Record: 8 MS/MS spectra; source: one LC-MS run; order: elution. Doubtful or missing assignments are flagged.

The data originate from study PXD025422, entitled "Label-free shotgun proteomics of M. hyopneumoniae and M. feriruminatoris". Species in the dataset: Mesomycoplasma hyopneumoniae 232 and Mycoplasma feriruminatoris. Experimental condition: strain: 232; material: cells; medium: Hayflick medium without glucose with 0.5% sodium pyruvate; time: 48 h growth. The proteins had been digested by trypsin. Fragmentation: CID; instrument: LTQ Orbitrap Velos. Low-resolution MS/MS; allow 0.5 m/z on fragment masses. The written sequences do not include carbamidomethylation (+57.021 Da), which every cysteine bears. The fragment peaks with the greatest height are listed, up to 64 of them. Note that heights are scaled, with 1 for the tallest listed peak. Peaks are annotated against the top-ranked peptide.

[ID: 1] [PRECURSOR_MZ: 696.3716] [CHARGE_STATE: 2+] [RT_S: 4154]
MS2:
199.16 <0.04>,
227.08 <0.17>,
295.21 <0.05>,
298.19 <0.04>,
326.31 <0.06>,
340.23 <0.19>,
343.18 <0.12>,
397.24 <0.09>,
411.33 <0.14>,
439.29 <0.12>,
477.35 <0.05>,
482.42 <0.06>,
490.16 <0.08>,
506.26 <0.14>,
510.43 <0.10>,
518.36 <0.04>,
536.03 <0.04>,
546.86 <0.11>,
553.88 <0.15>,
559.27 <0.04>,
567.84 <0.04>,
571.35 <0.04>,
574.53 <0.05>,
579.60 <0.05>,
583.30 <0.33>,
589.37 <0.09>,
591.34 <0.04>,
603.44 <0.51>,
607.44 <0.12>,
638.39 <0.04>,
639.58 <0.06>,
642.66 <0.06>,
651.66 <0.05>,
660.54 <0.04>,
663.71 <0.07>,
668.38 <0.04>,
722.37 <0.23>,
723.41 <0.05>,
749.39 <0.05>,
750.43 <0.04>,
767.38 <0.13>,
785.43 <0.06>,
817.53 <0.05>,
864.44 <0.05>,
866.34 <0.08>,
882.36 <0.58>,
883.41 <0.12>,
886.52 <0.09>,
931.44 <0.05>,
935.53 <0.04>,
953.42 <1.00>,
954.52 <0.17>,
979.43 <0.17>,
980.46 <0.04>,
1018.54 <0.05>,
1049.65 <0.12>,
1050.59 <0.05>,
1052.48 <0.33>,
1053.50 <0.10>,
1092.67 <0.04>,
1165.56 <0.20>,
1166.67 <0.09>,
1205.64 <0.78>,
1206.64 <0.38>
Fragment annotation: y3 +RPA = 343.18, y4 +Y = 506.26, y5 +T = 607.44, y6 +D = 722.37, y7 +C = 882.36, y8 +A = 953.42, y8++ = 477.35, y9 +V = 1052.48, y10 +L = 1165.56, y10++ = 583.30, b2 +IL = 227.08, b3 +L = 340.23, b4 +V = 439.29, b5 +A = 510.43, b7 +CD = 785.43, b8 +T = 886.52, b9 +Y = 1049.65, b10 +R = 1205.64, b10++ = 603.44, y5-H2O = 589.37, y7-H2O = 864.44, y8-H2O = 935.53, b7-H2O = 767.38, a2 = 199.16, a4 = 411.33, a5 = 482.42, y6 isotope = 723.41, y7 isotope = 883.41, y8 isotope = 954.52, b9 isotope = 1050.59, y9 isotope = 1053.50, y10 isotope = 1166.67, b10 isotope = 1206.64
Peptide candidates:
#1 ILLVACDTYRPA	high, 99%
Theoretical neutral mass: 1390.7279 Da
Precursor error: +0.6 ppm
Protein match: Signal recognition particle protein (ffh, Q601Z1)
Species: Mesomycoplasma hyopneumoniae
Measured neutral mass: 1390.729 Da

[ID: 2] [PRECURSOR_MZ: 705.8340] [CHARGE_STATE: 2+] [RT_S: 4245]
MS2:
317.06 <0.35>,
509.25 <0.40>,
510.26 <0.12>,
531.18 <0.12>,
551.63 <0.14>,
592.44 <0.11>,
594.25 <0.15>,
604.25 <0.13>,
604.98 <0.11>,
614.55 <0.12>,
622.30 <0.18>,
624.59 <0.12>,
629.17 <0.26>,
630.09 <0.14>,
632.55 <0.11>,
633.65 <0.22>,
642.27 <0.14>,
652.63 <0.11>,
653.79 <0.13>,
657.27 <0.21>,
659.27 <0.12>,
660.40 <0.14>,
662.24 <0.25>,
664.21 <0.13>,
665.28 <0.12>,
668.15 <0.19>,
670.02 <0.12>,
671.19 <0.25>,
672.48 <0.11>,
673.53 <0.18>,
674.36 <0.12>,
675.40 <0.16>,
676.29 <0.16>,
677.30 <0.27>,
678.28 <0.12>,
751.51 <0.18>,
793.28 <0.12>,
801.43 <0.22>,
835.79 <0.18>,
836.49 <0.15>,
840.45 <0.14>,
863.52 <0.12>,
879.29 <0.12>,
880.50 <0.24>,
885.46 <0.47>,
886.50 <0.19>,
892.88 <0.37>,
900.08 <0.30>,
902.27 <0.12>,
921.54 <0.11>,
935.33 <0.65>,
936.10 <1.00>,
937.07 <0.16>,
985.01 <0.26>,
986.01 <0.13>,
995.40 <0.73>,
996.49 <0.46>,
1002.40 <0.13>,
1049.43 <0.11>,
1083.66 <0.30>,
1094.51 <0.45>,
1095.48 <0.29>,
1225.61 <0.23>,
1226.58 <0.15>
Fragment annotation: y4 = 509.25, y5 +L = 622.30, y6 +E = 751.51, y7 +E = 880.50, y8 +D = 995.40, y9 +V = 1094.51, y10 +M = 1225.61, b3 +NAM = 317.06, b5 +VD = 531.18, b9 = 1049.43, b6-H2O = 642.27, y4 isotope = 510.26, y8 isotope = 996.49, y9 isotope = 1095.48, y10 isotope = 1226.58
Peptide candidates:
#1 NAMVDEELFNTK	high, 99%
Theoretical neutral mass: 1409.6497 Da
Precursor error: +2.7 ppm
Protein match: Uncharacterized protein (mhp487, Q600G8)
Species: Mesomycoplasma hyopneumoniae
Measured neutral mass: 1409.653 Da

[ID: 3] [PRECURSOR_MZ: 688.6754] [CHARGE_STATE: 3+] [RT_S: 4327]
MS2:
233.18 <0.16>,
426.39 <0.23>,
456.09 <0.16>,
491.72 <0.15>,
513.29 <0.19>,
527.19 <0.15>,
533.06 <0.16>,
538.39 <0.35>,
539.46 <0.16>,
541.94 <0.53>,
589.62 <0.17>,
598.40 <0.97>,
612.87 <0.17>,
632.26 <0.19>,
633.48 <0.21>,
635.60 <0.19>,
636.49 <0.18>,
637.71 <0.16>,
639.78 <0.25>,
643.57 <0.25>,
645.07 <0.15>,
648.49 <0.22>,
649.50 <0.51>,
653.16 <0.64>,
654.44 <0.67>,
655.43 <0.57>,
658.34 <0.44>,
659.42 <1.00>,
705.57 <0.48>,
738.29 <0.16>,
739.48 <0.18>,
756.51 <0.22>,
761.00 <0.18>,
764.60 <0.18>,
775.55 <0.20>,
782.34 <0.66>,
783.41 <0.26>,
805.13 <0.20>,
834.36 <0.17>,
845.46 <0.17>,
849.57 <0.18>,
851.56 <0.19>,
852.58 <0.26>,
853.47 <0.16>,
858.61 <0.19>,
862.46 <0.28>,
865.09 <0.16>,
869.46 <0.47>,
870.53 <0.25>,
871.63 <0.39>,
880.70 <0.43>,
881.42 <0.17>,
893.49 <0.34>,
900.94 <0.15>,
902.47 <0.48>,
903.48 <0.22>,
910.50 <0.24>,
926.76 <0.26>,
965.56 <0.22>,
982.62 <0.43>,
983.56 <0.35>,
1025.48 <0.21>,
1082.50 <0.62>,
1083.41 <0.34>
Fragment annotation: y4 = 538.39, y6 +DE = 782.34, y7 +Q = 910.50, y8 +D = 1025.48, y8++ = 513.29, y9 +G = 1082.50, y9++ = 541.94, y10++ +I = 598.40, y12++ +TL = 705.57, y14++ +AQ = 805.13, y16++ +NE = 926.76, b7 = 756.51, b9 +LI = 982.62, b15++ = 845.46, b8-H2O = 851.56, b16-H2O++ = 900.94, y15++ or b8 = 869.46, y4 isotope = 539.46, y6 isotope = 783.41, b9 isotope = 983.56, y9 isotope = 1083.41
Peptide candidates:
#1 VLNEAQTLIGDQDEYEAR	fairly high, 90%
Theoretical neutral mass: 2062.9807 Da
Precursor error: +11.4 ppm
Protein match: Thymidine kinase (tdk, Q5ZZT0)
Species: Mesomycoplasma hyopneumoniae
Measured neutral mass: 2063.004 Da

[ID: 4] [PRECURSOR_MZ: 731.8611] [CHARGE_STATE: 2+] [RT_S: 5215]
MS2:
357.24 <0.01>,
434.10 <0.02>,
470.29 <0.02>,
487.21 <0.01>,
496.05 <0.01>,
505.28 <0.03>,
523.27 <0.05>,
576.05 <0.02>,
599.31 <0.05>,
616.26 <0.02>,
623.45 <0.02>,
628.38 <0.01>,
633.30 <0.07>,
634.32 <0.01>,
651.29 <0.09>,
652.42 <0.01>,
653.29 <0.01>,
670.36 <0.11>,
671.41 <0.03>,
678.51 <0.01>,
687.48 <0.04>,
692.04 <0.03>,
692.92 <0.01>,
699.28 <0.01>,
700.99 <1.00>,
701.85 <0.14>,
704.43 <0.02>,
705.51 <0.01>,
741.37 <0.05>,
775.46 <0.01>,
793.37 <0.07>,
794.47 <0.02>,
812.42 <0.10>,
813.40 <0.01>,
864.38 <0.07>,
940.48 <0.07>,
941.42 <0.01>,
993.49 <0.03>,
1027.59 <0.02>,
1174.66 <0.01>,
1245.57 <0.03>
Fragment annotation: y5 = 523.27, y6 +Q = 651.29, y8 +AA = 793.37, y9 +A = 864.38, y10 +E = 993.49, b5 = 599.31, b6 +A = 670.36, b7 +A = 741.37, b8 +A = 812.42, b9 +Q = 940.48, b12 +SFA = 1245.57, y5-H2O = 505.28, y6-H2O = 633.30, y7-H2O = 704.43, b6 isotope = 671.41, y7-H2O isotope = 705.51, b8 isotope = 813.40, b9 isotope = 941.42
Peptide candidates:
#1 LDQIEAAAQSFAQA	high, 99%
Theoretical neutral mass: 1461.7100 Da
Precursor error: -1.6 ppm
Protein match: Chaperone protein DnaK (dnaK, Q49539)
Species: Mesomycoplasma hyopneumoniae
Measured neutral mass: 1461.708 Da

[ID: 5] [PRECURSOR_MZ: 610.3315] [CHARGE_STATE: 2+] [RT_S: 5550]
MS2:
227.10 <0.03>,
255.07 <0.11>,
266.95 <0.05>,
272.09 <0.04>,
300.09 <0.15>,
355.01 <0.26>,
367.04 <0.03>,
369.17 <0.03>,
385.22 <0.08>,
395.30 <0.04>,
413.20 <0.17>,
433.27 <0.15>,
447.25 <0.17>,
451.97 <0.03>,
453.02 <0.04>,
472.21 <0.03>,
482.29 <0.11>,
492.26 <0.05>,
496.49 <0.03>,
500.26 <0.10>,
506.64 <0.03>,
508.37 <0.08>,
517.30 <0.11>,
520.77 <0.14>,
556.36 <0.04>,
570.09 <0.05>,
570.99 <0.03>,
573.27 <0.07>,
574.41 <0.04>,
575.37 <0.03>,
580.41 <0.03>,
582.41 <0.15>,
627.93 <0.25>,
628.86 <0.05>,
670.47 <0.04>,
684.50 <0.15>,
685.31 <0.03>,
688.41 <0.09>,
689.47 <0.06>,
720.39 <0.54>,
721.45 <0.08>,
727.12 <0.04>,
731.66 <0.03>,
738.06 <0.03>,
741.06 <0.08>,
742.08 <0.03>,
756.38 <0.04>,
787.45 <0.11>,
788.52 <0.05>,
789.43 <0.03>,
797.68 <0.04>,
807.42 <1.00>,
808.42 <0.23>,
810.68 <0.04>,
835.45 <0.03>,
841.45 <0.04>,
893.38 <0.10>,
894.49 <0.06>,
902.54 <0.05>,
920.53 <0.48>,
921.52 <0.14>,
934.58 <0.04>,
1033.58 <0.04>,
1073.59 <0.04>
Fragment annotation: y6 = 720.39, y7 +S = 807.42, y8 +L = 920.53, y9 +I = 1033.58, y9++ = 517.30, b3 +N(+0.98)AI = 300.09, b4 +L = 413.20, b5 +S = 500.26, b10 = 1073.59, y8-H2O = 902.54, y9-H2O++ = 508.37, b5-H2O = 482.29, b8-H2O = 841.45, a3 = 272.09, a4 = 385.22, y6 isotope = 721.45, y7 isotope = 808.42, y8 isotope = 921.52
Peptide candidates:
#1 N(+0.98)AILSPFDLTK	high, 98%
Theoretical neutral mass: 1218.6496 Da
Precursor error: -0.9 ppm
Protein match: Surface lipoprotein (p65, Q5ZZN0)
Species: Mesomycoplasma hyopneumoniae
Measured neutral mass: 1218.648 Da

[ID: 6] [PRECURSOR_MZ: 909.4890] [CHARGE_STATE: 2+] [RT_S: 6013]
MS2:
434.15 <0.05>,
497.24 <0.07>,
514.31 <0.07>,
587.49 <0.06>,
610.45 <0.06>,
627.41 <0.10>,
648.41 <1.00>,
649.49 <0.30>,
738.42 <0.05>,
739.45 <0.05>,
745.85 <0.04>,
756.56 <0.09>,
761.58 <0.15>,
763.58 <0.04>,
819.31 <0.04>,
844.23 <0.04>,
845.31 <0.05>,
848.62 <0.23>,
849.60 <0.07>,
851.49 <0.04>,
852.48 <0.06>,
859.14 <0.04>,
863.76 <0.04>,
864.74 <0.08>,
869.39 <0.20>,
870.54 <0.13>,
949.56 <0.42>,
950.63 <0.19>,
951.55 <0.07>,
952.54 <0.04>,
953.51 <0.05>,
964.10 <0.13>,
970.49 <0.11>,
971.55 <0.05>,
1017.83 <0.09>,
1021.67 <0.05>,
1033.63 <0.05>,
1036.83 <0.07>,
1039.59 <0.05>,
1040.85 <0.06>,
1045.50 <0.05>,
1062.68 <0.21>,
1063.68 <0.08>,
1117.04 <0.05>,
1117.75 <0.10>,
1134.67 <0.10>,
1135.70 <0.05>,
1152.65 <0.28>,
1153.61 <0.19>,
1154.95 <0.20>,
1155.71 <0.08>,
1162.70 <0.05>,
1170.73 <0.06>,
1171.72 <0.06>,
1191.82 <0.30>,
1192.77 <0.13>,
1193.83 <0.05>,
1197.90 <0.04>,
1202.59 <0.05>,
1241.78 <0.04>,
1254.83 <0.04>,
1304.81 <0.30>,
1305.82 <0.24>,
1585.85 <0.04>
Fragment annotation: y6 = 648.41, y7 +I = 761.58, y8 +S = 848.62, y9 +T = 949.56, y10 +I = 1062.68, y11 +E = 1191.82, y12 +I = 1304.81, b5 = 514.31, b6 +I = 627.41, b7 +E = 756.56, b8 +I = 869.39, b9 +T = 970.49, b11 +SI = 1170.73, b5-NH3 = 497.24, b6-NH3 = 610.45, b7-H2O = 738.42, b7-NH3 = 739.45, b8-H2O = 851.49, b9-NH3 = 953.51, b10-H2O = 1039.59, b11-H2O = 1152.65, y6 isotope = 649.49, y8 isotope = 849.60, b8 isotope = 870.54, y9 isotope = 950.63, b9 isotope = 971.55, y10 isotope = 1063.68, y11 isotope = 1192.77, y12 isotope = 1305.82
Peptide candidates:
#1 NGQN(+0.98)VIEITSIPFGISK	low, 45%
#2 N(+0.98)GQNVIEITSIPFGISK	very low, 25%
#3 NGQ(+0.98)NVIEITSIPFGISK	very low, 20%
Localization is not certain.
Protein match: DNA topoisomerase (ATP-hydrolyzing) (parC, Q602B6)
Species: Mesomycoplasma hyopneumoniae
Measured neutral mass: 1816.963 Da

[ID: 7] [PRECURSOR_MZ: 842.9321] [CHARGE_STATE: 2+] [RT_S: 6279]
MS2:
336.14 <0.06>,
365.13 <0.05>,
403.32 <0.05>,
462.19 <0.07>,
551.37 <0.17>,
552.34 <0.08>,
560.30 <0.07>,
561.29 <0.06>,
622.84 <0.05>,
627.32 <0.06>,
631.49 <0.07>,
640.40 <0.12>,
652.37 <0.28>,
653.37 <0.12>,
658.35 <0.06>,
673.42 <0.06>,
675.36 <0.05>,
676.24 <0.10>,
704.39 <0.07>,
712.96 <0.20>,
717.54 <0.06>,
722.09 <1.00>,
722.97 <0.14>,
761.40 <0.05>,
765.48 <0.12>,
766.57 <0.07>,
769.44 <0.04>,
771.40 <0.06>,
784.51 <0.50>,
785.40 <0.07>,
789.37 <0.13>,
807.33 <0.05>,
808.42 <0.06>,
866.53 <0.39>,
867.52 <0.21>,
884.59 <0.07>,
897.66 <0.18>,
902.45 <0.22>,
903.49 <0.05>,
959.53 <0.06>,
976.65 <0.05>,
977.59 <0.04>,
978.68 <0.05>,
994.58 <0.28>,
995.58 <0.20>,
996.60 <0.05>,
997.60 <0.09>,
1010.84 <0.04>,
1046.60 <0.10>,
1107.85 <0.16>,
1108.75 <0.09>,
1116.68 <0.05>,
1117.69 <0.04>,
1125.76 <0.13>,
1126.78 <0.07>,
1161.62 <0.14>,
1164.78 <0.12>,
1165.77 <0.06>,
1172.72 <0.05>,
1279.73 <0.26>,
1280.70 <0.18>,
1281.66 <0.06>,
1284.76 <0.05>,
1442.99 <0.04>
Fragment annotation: y3 +AFK = 365.13, y4 +W = 551.37, y5 +T = 652.37, y6 +L = 765.48, y7 +T = 866.53, y8 +Q = 994.58, y9 +L = 1107.85, y10 +G = 1164.78, y11 +N(+0.98) = 1279.73, y11++ = 640.40, y12++ +Y = 722.09, y8-H2O = 976.65, y12-H2O++ = 712.96, b5-H2O = 560.30, b6-H2O = 673.42, b8-H2O = 902.45, b10-H2O = 1116.68, y4 isotope = 552.34, y5 isotope = 653.37, y6 isotope = 766.57, y7 isotope = 867.52, y8 isotope = 995.58, y9 isotope = 1108.75, y10 isotope = 1165.77, y11 isotope = 1280.70
Peptide candidates:
#1 ELYN(+0.98)GLQTLTWAFK	fairly high, 95%
Theoretical neutral mass: 1683.8508 Da
Precursor error: -0.7 ppm
Protein match: High affinity transport system protein (mhp371, Q600T3)
Species: Mesomycoplasma hyopneumoniae
Measured neutral mass: 1683.850 Da

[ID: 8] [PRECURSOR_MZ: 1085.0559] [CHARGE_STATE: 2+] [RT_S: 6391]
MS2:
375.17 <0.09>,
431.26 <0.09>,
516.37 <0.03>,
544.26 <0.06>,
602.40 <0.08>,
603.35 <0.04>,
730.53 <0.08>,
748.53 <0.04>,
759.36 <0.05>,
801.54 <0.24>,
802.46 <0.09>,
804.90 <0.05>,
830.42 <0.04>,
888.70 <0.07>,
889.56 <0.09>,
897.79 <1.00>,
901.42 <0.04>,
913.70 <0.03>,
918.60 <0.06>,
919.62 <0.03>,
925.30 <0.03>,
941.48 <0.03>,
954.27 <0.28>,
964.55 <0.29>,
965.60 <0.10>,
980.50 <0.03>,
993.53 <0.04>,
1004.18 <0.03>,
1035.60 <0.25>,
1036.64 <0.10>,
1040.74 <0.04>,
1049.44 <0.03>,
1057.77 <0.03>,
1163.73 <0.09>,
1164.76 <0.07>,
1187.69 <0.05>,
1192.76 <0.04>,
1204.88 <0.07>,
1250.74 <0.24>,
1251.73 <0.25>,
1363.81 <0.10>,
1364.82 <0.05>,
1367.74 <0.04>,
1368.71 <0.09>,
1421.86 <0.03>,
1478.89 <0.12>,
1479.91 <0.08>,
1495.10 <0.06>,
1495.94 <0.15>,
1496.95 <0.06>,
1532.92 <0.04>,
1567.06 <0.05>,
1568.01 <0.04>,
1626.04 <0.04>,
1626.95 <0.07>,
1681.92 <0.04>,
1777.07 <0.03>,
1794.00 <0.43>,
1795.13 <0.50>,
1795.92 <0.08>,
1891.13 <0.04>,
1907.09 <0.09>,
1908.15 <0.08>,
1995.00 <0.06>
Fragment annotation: y3 +ISR = 375.17, y5 +NL = 602.40, y6 +Q = 730.53, y7 +A = 801.54, y8 +Y = 964.55, y9 +A = 1035.60, y10 +Q = 1163.73, y11 +S = 1250.74, y12 +I = 1363.81, y13 +D = 1478.89, y14 +F = 1626.04, y16 +PA = 1794.00, y16++ = 897.79, y17 +I = 1907.09, y17++ = 954.27, b5 = 544.26, b12 = 1368.71, b15 +AQN = 1681.92, b18 +LIS = 1995.00, b8-H2O = 901.42, b11-H2O = 1187.69, b13-H2O = 1421.86, b17-NH3 = 1891.13, a5 = 516.37, y5 isotope = 603.35, y7 isotope = 802.46, y8 isotope = 965.60, y9 isotope = 1036.64, y10 isotope = 1164.76, y12 isotope = 1364.82, y13 isotope = 1479.91, y16 isotope = 1795.13
Peptide candidates:
#1 N(+0.98)FIPAFDISQAYAQNLISR	fairly high, 90%
Theoretical neutral mass: 2168.0902 Da
Precursor error: +3.2 ppm
Protein match: PDxFFG protein (mhp165, Q601N7)
Species: Mesomycoplasma hyopneumoniae
Measured neutral mass: 2168.097 Da